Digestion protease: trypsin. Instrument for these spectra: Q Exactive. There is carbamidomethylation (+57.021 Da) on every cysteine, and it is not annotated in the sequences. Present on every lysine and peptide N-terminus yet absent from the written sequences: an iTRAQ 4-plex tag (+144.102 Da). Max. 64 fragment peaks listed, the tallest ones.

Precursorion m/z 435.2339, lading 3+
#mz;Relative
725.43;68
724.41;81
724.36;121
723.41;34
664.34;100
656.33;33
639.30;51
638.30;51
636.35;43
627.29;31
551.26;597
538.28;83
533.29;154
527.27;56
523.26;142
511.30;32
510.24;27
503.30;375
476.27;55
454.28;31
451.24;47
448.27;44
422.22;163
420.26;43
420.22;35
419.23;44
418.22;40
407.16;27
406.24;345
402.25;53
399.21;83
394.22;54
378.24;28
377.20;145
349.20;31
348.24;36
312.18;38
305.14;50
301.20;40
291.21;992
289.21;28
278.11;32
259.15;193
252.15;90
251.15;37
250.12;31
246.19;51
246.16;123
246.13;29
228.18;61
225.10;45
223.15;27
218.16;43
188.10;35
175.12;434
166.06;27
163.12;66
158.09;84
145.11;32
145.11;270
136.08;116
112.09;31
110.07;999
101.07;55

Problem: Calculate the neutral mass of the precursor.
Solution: The m/z less the proton mass (1.00728), all multiplied by 3, is 1302.680 Da.

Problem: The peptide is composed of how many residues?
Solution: The peptide has 8 residues.

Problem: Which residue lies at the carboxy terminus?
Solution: Lysine, K.

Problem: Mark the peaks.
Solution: 110.07 H immonium, 136.08 Y immonium, 145.11 whole tag, 223.15 int. LH-CO, 251.15 int. LH, 252.15 y_3++, 259.15 b_1+, 291.21 y_1+, 394.22 a_2+, 406.24 y_2+, 422.22 b_2+, 503.30 y_3+, 523.26 a_3+, 551.26 b_3+, 636.35 a_4+, 664.34 b_4+

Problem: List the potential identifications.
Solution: NYELHPDK [0.99]

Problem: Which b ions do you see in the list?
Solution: b1, b2, b3 and b4.

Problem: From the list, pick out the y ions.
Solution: y1, y2 and y3.

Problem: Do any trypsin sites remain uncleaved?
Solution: Missed sites: 0.